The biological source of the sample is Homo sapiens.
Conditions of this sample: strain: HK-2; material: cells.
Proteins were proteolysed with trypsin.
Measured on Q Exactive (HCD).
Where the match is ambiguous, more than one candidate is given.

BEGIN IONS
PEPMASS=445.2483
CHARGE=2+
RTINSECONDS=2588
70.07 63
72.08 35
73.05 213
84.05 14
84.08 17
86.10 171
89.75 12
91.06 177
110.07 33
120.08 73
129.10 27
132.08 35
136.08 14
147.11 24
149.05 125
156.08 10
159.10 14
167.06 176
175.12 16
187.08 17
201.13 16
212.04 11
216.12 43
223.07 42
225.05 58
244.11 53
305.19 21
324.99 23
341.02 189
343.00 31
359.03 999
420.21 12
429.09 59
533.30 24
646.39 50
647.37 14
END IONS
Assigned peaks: y1 +K 147.11, y3 +GT 305.19, y4 +D 420.21, y5 +L 533.30, y6 +L 646.39, b2 +GW 244.11, y1-H2O 129.10, a2 216.12, immonium K-NH3 84.08, immonium L/I 86.10, immonium W 159.10
ID: GWLLDGTK
P(correct): 90%
Molecular formula: C41H64N10O12
Monoisotopic mass: 888.4705 Da
Intensity explained: 16%
Cleavages seen: 5 of 7
Protein: Peptidyl-prolyl cis-trans isomerase FKBP4 (FKBP4, Q02790)
Residues: 59-66
Neutral mass: 888.482 Da
Peptide ends: one end was not made by the enzyme
Stretches of unproven order: G1-W2, G6-T7